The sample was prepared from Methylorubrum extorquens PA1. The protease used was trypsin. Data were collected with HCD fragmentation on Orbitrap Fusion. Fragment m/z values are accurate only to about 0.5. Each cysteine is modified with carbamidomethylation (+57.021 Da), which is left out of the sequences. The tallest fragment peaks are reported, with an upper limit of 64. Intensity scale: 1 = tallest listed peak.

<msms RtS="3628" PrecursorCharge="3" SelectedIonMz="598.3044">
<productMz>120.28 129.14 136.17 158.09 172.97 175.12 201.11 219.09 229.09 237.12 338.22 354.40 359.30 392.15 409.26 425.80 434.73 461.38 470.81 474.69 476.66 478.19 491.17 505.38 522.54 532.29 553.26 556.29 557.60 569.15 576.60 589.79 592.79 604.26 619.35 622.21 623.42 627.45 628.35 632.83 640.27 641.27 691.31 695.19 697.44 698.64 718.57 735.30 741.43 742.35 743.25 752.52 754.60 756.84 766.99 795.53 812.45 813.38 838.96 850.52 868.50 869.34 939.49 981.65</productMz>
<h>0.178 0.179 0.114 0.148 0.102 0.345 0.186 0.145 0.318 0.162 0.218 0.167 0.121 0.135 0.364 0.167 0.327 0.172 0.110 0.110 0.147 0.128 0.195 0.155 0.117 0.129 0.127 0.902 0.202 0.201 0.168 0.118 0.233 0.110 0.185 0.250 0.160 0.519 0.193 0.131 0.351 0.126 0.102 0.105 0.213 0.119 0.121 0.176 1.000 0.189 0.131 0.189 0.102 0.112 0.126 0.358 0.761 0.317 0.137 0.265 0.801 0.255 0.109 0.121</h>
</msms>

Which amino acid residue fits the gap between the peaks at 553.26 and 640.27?
The residue matching the gap of 87.01 is serine (S), residue mass 87.03.

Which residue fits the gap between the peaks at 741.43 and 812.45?
Taking the difference yields 71.02, in agreement with alanine (A), residue mass 71.04.

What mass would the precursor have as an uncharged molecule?
M = (m/z − 1.00728) × 3 = 1791.891 Da.

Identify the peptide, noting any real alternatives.
VHTTGGSLDLANAFAYR, probability 0.99

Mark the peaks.
immonium Y at 136.17; y1-NH3 at 158.09; y1 at 175.12; b2 at 237.12; y2 or b3 at 338.22; y3 at 409.26; b9-H2O 2+ at 425.80; b9 2+ at 434.73; b6 at 553.26; y4 at 556.29; b13 2+ at 619.35; y5 at 627.45; y5 isotope at 628.35; b7 at 640.27; b7 isotope at 641.27; y6 at 741.43; y6 isotope at 742.35; y7 at 812.45; y7 isotope at 813.38; b9 at 868.50; b9 isotope at 869.34; b10 at 981.65

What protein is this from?
Gfo/Idh/MocA family oxidoreductase (KEC54_17925, A0AAX3WCU9), residues 325 to 341 (not unique: other genes encoding it, 1).

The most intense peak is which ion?
Assignment for m/z 741.43: y6, i.e. the last 6 residues (NAFAYR), charge 1+.

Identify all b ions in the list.
b2, b6, b7, b9, b10 and b13.

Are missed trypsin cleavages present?
No missed cleavages.